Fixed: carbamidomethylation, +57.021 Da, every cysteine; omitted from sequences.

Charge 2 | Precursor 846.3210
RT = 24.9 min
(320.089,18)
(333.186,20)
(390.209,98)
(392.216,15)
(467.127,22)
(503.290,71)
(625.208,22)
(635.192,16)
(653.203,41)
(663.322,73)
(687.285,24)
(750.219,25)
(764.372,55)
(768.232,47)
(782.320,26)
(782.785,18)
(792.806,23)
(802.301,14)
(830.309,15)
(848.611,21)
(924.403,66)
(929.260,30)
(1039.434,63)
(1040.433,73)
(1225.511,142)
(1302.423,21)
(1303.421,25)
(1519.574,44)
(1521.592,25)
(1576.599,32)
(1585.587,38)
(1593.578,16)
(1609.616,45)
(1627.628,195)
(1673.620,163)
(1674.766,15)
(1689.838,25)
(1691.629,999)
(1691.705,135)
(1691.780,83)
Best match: DGM[+15.9949]M[+15.9949]WDCTCIGSAR
How sure: firm, 99%
Mods: oxidation on M3 and oxidation on M4 | Calculated mass: 1690.6208 Da | Bonds covered: 11 of 13 | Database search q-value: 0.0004 | Order not fixed by the main ion series: S12-R14
Matched peaks: 320.089 b3 | 333.186 y3 | 390.209 y4 | 467.127 b4 | 503.290 y5 | 625.208 a5 | 635.192 b5-H2O | 653.203 b5 | 663.322 y6 | 750.219 b6-H2O | 764.372 y7 | 768.232 b6 | 924.403 y8 | 1039.434 y9 | 1040.433 y9 iso1 | 1225.511 y10 | 1302.423 b10 | 1303.421 b10 iso1 | 1519.574 y12 | 1576.599 y13 | 1691.629 precursor

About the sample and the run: Recorded for this sample: organism: Oncorhynchus mykiss. The enzyme used for digestion was trypsin. The measurements were made on timsTOF Pro.